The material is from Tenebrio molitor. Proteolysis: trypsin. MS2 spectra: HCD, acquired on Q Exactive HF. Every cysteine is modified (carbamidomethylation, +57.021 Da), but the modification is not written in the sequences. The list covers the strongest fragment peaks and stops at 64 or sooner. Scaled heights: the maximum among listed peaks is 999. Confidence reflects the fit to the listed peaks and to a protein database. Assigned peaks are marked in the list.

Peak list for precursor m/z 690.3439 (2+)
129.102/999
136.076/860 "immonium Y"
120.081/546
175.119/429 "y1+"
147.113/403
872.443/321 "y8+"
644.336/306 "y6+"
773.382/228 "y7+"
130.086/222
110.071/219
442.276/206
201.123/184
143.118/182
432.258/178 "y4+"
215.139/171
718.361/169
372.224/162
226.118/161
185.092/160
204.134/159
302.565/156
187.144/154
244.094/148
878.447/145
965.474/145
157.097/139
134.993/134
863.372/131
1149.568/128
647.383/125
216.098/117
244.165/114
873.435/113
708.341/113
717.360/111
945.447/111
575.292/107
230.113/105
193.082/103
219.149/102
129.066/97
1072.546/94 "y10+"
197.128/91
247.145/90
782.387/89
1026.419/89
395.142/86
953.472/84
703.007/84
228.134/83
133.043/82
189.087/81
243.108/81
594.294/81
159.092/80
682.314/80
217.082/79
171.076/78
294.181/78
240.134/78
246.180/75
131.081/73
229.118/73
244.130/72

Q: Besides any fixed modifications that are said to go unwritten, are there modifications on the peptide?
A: No, none.

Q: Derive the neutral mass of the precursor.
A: The expression (m/z − 1.00728) × 2 evaluates to 1378.673 Da.

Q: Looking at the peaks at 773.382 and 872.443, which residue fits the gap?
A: Gap of 99.061 observed, consistent with residue mass 99.068 for valine (V).

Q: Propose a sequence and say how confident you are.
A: GSYSLVEPDGTVR
Estimated probability: 99%
Lower-ranked matches: none

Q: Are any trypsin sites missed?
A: Zero.

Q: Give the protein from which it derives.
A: Uncharacterized protein (GEV33_010056, A0A8J6LB46), residues 631 to 643; it is shared, with other genes numbering 1.

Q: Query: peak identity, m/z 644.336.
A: The peak at m/z 644.336 is y6+: the last 6 residues (PDGTVR), charge 1+.